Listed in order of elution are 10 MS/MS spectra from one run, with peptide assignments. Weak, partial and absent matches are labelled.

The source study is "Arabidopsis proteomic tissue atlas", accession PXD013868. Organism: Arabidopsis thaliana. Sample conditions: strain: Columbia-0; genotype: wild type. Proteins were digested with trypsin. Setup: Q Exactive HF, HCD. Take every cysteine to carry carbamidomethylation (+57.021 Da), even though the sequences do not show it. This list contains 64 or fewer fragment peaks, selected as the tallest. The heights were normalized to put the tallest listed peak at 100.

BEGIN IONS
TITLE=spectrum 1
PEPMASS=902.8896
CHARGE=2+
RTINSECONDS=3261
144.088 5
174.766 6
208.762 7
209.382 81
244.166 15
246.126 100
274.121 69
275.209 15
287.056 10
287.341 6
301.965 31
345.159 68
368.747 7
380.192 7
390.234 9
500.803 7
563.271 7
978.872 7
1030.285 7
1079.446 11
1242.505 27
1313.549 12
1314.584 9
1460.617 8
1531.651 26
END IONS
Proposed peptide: CIAFAYSEDNEDN[+0.9840]KK
Certainty: secure, 98%
Annotated peaks:
mz,ion
275.209,y_2
390.234,y_3
1079.446,y_9
1242.505,y_10
1313.549,y_11
1460.617,y_12
1531.651,y_13
274.121,b_2
345.159,b_3
246.126,a_2

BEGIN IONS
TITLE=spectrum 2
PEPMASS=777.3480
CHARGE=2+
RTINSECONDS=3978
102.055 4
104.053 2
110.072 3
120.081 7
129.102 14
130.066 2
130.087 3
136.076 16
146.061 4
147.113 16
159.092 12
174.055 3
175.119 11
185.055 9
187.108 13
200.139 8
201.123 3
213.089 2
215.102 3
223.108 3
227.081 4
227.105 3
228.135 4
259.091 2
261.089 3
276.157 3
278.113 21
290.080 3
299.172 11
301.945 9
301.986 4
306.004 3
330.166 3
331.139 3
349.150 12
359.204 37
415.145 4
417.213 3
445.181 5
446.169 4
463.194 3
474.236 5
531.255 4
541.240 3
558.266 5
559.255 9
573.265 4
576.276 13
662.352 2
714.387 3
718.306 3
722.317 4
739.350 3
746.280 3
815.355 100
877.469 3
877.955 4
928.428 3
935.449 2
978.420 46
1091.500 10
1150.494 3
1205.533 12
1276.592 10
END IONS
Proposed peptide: SW[+3.9949]ANLYPEDDPSR
Certainty: probable, 90%
Annotated peaks:
mz,ion
175.119,y_1
359.204,y_3
474.236,y_4
718.306,y_6
815.355,y_7
978.420,y_8
1091.500,y_9
1205.533,y_10
1276.592,y_11
278.113,b_2
349.150,b_3
463.194,b_4
576.276,b_5
739.350,b_6
331.139,b_3-H2O
445.181,b_4-H2O
446.169,b_4-NH3
558.266,b_5-H2O
559.255,b_5-NH3
722.317,b_6-NH3
200.139,internal NL-CO
213.089,internal DP
228.135,internal NL
299.172,internal ANL
415.145,internal DDPS
102.055,imm. E
136.076,imm. Y
159.092,imm. W

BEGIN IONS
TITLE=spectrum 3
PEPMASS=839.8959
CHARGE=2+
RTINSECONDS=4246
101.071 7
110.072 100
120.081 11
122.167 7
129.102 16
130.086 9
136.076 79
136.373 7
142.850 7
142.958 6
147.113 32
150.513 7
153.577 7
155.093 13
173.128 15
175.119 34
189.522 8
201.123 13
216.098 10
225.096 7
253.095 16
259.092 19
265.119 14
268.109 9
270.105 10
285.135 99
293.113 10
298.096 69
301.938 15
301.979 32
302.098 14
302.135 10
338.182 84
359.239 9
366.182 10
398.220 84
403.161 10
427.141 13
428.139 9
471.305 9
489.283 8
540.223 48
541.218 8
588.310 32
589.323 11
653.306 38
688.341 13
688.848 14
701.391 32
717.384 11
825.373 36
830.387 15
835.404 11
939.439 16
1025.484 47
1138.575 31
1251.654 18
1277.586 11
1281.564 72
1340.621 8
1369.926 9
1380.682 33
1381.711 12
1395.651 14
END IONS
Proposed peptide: HCEIISIGSEVDYR via the M+1 peak
Certainty: secure, 99%
Annotated peaks:
mz,ion
175.119,y_1
338.182,y_2
825.373,y_7
1025.484,y_9
1138.575,y_10
1251.654,y_11
298.096,b_2
427.141,b_3
540.223,b_4
653.306,b_5
1340.621,b_12
270.105,a_2
830.387,precursor-H2O 2+
173.128,internal IS-CO
201.123,internal IS
403.161,internal CEI
110.072,imm. H
136.076,imm. Y

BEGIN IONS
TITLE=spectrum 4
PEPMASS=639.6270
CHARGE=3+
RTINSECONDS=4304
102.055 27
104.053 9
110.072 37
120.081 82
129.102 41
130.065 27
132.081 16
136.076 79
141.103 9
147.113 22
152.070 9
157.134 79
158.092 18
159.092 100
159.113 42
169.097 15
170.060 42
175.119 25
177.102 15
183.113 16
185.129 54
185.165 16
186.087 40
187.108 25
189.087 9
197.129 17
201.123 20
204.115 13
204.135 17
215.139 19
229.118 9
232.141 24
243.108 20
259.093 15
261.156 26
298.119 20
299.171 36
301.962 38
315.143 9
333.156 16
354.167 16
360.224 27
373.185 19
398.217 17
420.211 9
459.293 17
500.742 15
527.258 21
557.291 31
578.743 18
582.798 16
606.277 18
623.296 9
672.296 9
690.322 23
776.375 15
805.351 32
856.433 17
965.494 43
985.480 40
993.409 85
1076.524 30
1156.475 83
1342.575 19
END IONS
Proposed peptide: LANAGFSVYGMDYEGHGK via the M+1 peak
Certainty: secure, 99%
Annotated peaks:
mz,ion
147.113,y_1
204.135,y_2
398.217,y_4
527.258,y_5
690.322,y_6
805.351,y_7
993.409,y_9
1156.475,y_10
578.743,y_10 2+
1342.575,y_12
185.129,b_2
299.171,b_3
129.102,y_1-H2O
187.108,y_2-NH3
157.134,a_2
158.092,internal AN-CO
186.087,internal AN
243.108,internal NAG
102.055,imm. E
104.053,imm. M
110.072,imm. H
120.081,imm. F
136.076,imm. Y

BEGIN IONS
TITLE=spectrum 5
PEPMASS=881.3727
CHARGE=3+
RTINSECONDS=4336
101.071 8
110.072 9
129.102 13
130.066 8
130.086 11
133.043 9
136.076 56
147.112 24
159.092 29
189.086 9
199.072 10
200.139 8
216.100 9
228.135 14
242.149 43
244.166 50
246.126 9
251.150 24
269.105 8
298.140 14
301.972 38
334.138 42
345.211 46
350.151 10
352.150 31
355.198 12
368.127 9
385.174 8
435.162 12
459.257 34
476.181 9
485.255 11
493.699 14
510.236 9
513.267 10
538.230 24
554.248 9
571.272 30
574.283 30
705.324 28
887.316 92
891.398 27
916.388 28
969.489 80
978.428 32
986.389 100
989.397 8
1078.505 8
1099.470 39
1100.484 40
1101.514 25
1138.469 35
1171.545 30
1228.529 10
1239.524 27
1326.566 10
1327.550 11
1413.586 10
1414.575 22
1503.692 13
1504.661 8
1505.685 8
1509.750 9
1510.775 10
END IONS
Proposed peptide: HMEASDSEVLQSSTCSWMDNPTK via the M+2 peak
Certainty: probable, 90%
Not ruled out: HMEASDSEVLQ[+0.9840]SSTCSWMDNPTK via the M+1 peak (outside chance, 5%)
Deamidation and a 13C precursor both add about 1 Da.
Annotated peaks (best match):
mz,ion
147.112,y_1
345.211,y_3
459.257,y_4
574.283,y_5
705.324,y_6
891.398,y_7
978.428,y_8
1138.469,y_9
1239.524,y_10
1326.566,y_11
1413.586,y_12
269.105,b_2
887.316,b_8
986.389,b_9
493.699,b_9 2+
1099.470,b_10
129.102,y_1-H2O
130.086,y_1-NH3
435.162,b_8-H2O 2+
189.086,internal ST
216.100,internal QS
242.149,internal LQ
101.071,imm. Q
110.072,imm. H
133.043,imm. C(cam)
159.092,imm. W

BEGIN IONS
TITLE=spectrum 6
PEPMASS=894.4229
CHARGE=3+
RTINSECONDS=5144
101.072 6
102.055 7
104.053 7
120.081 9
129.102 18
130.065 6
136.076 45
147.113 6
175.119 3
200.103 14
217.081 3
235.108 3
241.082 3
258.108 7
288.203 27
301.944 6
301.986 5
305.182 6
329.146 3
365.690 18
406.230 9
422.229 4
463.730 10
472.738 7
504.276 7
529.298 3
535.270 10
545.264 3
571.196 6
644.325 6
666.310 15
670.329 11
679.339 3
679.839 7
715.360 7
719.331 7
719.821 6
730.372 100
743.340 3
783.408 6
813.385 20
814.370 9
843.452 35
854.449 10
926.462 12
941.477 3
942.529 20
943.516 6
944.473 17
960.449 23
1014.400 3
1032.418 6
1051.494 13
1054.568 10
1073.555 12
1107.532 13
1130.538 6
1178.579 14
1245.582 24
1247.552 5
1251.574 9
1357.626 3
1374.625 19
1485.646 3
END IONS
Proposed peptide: KVTAEDAQTYAQEN[+0.9840]GLFFMETSAK via the M+1 peak
Certainty: probable, 90%
Annotated peaks:
mz,ion
147.113,y_1
305.182,y_3
406.230,y_4
535.270,y_5
666.310,y_6
813.385,y_7
960.449,y_8
1245.582,y_11
1374.625,y_12
529.298,b_5
644.325,b_6
715.360,b_7
944.473,b_9
472.738,b_9 2+
1107.532,b_10
1178.579,b_11
129.102,y_1-H2O
1485.646,y_13-NH3
926.462,b_9-H2O
463.730,b_9-H2O 2+
545.264,b_10-H2O 2+
200.103,internal AQ
235.108,internal YA
258.108,internal QE
329.146,internal AQE
101.072,imm. Q
102.055,imm. E
104.053,imm. M
120.081,imm. F
136.076,imm. Y

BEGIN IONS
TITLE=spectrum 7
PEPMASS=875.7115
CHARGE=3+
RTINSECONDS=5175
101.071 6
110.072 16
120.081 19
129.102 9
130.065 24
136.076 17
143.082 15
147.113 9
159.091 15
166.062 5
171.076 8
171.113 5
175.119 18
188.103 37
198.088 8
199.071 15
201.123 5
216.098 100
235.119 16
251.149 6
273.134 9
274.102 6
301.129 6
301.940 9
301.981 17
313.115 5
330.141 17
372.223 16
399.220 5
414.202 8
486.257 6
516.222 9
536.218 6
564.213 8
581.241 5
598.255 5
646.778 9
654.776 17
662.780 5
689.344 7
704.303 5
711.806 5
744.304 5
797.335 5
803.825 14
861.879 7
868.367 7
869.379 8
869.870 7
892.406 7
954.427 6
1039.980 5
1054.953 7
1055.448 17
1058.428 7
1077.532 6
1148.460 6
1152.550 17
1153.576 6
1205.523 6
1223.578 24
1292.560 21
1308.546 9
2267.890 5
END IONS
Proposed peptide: NTNWSDAVLW[+31.9898]NPHTQMEACYR
Certainty: uncertain, 40%
Annotated peaks:
mz,ion
175.119,y_1
1058.428,y_8
598.255,y_9 2+
1292.560,y_10
646.778,y_10 2+
869.379,y_13 2+
954.427,y_15 2+
1055.448,y_17 2+
1205.523,y_19 2+
216.098,b_2
330.141,b_3
516.222,b_4
803.825,y_12-H2O 2+
198.088,b_2-H2O
199.071,b_2-NH3
313.115,b_3-NH3
188.103,a_2
171.113,internal AV
235.119,internal PH
273.134,internal NW-CO
274.102,internal SDA
301.129,internal NW
101.071,imm. Q
110.072,imm. H
136.076,imm. Y
159.091,imm. W

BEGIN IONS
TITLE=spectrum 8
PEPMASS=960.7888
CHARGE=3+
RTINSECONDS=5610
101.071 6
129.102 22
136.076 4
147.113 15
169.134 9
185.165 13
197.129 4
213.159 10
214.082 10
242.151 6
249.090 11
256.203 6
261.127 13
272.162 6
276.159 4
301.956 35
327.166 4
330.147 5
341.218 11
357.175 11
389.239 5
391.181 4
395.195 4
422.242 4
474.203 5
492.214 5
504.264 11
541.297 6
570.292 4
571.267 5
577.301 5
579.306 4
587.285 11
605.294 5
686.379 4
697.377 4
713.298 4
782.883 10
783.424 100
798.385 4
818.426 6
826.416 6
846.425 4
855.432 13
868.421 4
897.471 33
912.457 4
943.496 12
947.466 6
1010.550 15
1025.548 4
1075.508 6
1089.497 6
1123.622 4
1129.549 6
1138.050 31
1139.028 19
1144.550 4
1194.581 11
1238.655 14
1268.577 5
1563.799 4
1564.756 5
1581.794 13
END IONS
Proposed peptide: GSSLM[+15.9949]LPFSDEHSSLSLQESNIIEDK via the M+1 peak
Certainty: probable, 90%
Annotated peaks:
mz,ion
147.113,y_1
391.181,y_3
504.264,y_4
818.426,y_7
947.466,y_8
1089.497,y_19 2+
1138.050,y_20 2+
1194.581,y_21 2+
492.214,b_5
605.294,b_6
129.102,y_1-H2O
214.082,b_3-H2O
327.166,b_4-H2O
474.203,b_5-H2O
541.297,b_6-CH4SO
587.285,b_6-H2O
577.301,a_6
341.218,internal NII
101.071,imm. Q

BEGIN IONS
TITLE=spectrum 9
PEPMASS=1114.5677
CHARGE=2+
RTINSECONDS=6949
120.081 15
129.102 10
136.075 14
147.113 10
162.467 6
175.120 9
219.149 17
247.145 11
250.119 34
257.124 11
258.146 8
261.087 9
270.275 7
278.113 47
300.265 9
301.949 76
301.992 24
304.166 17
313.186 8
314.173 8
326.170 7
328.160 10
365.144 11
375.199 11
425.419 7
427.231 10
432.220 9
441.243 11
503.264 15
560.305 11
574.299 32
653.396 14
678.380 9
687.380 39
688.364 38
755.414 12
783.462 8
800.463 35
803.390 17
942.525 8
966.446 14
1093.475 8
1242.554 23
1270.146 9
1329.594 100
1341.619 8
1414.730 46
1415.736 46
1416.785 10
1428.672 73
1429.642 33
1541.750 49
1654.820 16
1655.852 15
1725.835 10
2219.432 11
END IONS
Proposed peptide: FVGAQALLVSEFYN[+0.9840]GANDLAK
Certainty: secure, 99%
Annotated peaks:
mz,ion
147.113,y_1
560.305,y_5
688.364,y_7
803.390,y_8
966.446,y_9
1242.554,y_11
1329.594,y_12
1428.672,y_13
1541.750,y_14
1654.820,y_15
247.145,b_2
304.166,b_3
375.199,b_4
503.264,b_5
574.299,b_6
687.380,b_7
800.463,b_8
129.102,y_1-H2O
219.149,a_2
257.124,internal GAQ
313.186,internal QAL
328.160,internal GAQA
120.081,imm. F
136.075,imm. Y

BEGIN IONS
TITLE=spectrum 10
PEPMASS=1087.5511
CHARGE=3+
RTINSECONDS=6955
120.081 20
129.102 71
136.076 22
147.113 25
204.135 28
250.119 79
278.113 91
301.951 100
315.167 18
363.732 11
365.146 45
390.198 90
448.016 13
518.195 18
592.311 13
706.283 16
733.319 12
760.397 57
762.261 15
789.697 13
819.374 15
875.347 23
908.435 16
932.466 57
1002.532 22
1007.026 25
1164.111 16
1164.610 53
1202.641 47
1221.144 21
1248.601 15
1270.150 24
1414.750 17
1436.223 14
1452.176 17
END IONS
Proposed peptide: KADEMMLIGSGIPIRPVIQWDEEFIGEGK via the M+2 peak
Certainty: uncertain, 60%
Not ruled out: KADEMMLIGSGIPIRPVIQ[+0.9840]WDEEFIGEGK via the M+1 peak (outside chance, 30%)
Deamidation and a 13C precursor both add about 1 Da.
Annotated peaks (best match):
mz,ion
147.113,y_1
204.135,y_2
390.198,y_4
908.435,y_8
1007.026,y_17 2+
1164.111,y_21 2+
315.167,b_3
706.283,b_6
819.374,b_7
932.466,b_8
129.102,y_1-H2O
120.081,imm. F
1164.610,y_21 2+ isotope